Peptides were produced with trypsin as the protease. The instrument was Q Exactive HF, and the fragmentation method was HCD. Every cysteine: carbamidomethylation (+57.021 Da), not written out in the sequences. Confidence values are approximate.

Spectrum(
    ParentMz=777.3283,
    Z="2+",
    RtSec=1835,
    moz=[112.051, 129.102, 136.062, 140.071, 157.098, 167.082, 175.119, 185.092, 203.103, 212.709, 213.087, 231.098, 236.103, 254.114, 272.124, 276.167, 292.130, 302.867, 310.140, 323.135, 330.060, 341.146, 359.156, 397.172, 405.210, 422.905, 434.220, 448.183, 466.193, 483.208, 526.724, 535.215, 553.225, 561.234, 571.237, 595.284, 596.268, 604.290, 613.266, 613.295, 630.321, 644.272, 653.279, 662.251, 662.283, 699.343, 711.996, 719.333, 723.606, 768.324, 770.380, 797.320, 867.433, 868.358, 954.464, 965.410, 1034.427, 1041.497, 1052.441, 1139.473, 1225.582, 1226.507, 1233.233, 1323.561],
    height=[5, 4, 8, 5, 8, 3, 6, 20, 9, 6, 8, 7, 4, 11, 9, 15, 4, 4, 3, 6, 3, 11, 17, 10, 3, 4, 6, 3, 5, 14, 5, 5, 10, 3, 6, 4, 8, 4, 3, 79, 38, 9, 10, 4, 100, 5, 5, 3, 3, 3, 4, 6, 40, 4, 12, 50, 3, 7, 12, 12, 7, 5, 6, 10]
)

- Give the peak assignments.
  175.119 is y1; 276.167 is y2; 405.210 is y3; 630.321 is y5; 797.320 is y6; 868.358 is y7; 965.410 is y8; 483.208 is y8++; 1052.441 is y9; 526.724 is y9++; 1139.473 is y10; 1226.507 is y11; 1323.561 is y12; 662.283 is y12++; 231.098 is b2; 613.295 is y5-NH3; 699.343 is y6-H3PO4; 770.380 is y7-H3PO4; 867.433 is y8-H3PO4; 434.220 is y8-H3PO4++; 954.464 is y9-H3PO4; 1034.427 is y9-H2O; 1041.497 is y10-H3PO4; 561.234 is y10-H2O++; 1225.582 is y12-H3PO4; 653.279 is y12-H2O++; 213.087 is b2-H2O; 310.140 is b3-H2O; 397.172 is b4-H2O; 571.237 is b6-H2O; 203.103 is a2; 768.324 is precursor-H2O++; 157.098 is int. PS-CO; 167.082 is int. PS-H2O; 185.092 is int. PS; 254.114 is int. PSS-H2O; 272.124 is int. PSS; 341.146 is int. QET-H2O; 359.156 is int. QET

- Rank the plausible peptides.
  {"ETPSSSPAS(ph)PQETR": "99%"}

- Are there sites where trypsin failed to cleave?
  No, none.

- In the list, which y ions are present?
  y1, y2, y3, y5, y6, y7, y8, y9, y10, y11 and y12.

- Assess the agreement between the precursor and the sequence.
  With a calculated m/z of 777.3276, the error comes to +0.9 ppm.

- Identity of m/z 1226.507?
  m/z 1226.507 represents y11, namely the last 11 residues (SSSPASPQETR), charge 1+.